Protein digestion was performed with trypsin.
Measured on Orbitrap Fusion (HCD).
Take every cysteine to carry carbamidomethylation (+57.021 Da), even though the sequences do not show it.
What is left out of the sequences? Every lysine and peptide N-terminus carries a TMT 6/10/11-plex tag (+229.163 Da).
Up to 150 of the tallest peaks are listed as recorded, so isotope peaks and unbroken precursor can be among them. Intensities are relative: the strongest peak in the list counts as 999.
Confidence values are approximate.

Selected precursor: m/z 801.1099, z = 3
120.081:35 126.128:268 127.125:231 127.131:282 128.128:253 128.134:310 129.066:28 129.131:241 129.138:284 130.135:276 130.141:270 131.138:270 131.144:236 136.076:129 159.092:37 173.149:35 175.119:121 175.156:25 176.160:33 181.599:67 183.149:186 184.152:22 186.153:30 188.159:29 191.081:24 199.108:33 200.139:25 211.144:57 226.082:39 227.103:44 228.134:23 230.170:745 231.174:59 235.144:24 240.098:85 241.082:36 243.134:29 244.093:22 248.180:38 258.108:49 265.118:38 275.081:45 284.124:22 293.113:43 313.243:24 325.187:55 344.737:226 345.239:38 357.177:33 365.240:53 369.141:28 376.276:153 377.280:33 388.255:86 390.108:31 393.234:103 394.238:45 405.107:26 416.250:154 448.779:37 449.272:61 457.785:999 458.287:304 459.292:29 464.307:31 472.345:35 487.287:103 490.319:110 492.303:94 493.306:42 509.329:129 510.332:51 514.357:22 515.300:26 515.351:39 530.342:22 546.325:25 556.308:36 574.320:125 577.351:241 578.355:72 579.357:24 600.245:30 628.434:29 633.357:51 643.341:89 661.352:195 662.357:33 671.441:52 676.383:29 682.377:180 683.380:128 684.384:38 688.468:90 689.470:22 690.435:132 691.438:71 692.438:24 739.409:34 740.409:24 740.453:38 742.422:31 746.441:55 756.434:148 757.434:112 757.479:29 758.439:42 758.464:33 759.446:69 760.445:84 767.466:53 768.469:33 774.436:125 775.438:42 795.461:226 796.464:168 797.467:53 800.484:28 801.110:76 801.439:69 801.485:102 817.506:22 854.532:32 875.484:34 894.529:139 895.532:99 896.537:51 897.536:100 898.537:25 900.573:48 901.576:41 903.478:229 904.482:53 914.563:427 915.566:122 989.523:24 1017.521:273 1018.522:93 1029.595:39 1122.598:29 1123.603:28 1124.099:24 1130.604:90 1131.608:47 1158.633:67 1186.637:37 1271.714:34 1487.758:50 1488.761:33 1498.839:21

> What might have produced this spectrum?
WASSLENLLEDPEGVKR [0.99]

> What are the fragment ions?
175.12 y(1) | 688.47 y(4) | 344.74 y(4)²⁺ | 817.51 y(5) | 914.56 y(6) | 457.79 y(6)²⁺ | 1029.60 y(7) | 515.30 y(7)²⁺ | 1158.63 y(8) | 1271.71 y(9) | 1498.84 y(11) | 416.25 b(1) | 487.29 b(2) | 574.32 b(3) | 661.35 b(4) | 774.44 b(5) | 903.48 b(6) | 1017.52 b(7) | 1130.60 b(8) | 1487.76 b(11) | 515.35 y(2)-NH3 | 671.44 y(4)-NH3 | 897.54 y(6)-NH3 | 448.78 y(6)-H2O²⁺ | 449.27 y(6)-NH3²⁺ | 556.31 b(3)-H2O | 643.34 b(4)-H2O | 388.26 a(1) | 546.33 a(3) | 633.36 a(4) | 746.44 a(5) | 875.48 a(6) | 989.52 a(7) | 801.11 prec³⁺ | 199.11 int. PE-CO | 200.14 int. NL-CO | 226.08 int. EN-H2O | 227.10 int. PE | 228.13 int. NL | 243.13 int. LE | 244.09 int. EN | 284.12 int. PEG | 357.18 int. LEN | 514.36 int. GVK | 740.45 int. PEGVK | 159.09 Imm-W | 230.17 cleaved tag | 126.13 reporter ion | 127.13 reporter ion | 127.13 reporter ion | 128.13 reporter ion | 128.13 reporter ion | 129.13 reporter ion | 129.14 reporter ion | 130.14 reporter ion | 130.14 reporter ion | 131.14 reporter ion | 131.14 reporter ion | 231.17 cleaved tag isotope | 345.24 y(4)²⁺ isotope | 458.29 y(6)²⁺ isotope | 662.36 b(4) isotope | 689.47 y(4) isotope | 775.44 b(5) isotope | 801.44 prec³⁺ isotope | 898.54 y(6)-NH3 isotope | 904.48 b(6) isotope | 915.57 y(6) isotope | 1018.52 b(7) isotope | 1131.61 b(8) isotope | 1488.76 b(11) isotope